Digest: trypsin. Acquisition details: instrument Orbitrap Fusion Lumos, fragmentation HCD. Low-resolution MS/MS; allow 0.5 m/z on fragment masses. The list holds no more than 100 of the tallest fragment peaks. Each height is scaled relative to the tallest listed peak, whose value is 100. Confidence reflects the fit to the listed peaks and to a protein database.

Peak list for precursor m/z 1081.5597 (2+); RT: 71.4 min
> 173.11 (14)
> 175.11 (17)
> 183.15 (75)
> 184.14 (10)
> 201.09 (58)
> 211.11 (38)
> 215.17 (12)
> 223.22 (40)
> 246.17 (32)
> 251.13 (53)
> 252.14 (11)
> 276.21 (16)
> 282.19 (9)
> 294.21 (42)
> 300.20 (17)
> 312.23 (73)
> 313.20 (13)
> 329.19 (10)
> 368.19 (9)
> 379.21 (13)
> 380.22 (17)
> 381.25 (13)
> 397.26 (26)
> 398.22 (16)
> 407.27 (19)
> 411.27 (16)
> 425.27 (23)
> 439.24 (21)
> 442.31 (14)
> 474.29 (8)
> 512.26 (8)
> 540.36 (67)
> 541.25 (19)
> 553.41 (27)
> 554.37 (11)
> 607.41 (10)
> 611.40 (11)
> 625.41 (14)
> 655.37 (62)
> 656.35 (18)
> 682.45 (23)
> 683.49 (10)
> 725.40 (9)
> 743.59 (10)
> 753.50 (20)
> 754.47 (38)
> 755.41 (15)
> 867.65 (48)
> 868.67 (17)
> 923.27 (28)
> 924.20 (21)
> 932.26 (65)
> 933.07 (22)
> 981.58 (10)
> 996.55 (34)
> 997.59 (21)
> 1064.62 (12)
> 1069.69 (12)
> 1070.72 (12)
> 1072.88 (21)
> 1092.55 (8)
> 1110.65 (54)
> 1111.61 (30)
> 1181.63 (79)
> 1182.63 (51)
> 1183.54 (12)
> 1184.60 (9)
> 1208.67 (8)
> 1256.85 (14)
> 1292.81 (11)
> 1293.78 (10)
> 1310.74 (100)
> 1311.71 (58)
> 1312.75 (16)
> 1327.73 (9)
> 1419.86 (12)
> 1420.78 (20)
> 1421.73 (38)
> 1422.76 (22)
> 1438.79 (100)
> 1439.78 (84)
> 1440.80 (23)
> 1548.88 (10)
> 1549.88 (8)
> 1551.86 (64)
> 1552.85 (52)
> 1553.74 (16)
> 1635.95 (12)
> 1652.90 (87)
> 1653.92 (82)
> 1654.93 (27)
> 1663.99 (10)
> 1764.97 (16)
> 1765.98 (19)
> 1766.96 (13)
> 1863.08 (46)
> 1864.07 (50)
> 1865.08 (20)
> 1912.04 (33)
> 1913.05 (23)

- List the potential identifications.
    EAVPITLQEANELVDTYTR | 0.99

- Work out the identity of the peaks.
  175.11 = y1, 276.21 = y2, 439.24 = y3, 540.36 = y4, 655.37 = y5, 754.47 = y6, 867.65 = y7, 996.55 = y8, 1110.65 = y9, 1181.63 = y10, 1310.74 = y11, 1438.79 = y12, 1551.86 = y13, 1652.90 = y14, 1765.98 = y15, 1863.08 = y16, 932.26 = y16++, 201.09 = b2, 300.20 = b3, 397.26 = b4, 611.40 = b6, 981.58 = b9, 1420.78 = y12-H2O, 183.15 = b2-H2O, 282.19 = b3-H2O, 379.21 = b4-H2O, 173.11 = a2, 1072.88 = p-H2O++, 541.25 = y4 isotope, 656.35 = y5 isotope, 755.41 = y6 isotope, 868.67 = y7 isotope, 997.59 = y8 isotope, 1111.61 = y9 isotope, 1182.63 = y10 isotope, 1311.71 = y11 isotope, 1439.78 = y12 isotope, 1552.85 = y13 isotope, 1653.92 = y14 isotope, 1766.96 = y15 isotope, 1864.07 = y16 isotope

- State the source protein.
  Uncharacterized protein (Tb06.4M18.830, Q584R8), residues 59 to 77.

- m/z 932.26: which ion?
  Ion: y16++. m/z: 932.26. Corresponds to the last 16 residues (PITLQEANELVDTYTR), charge 2+.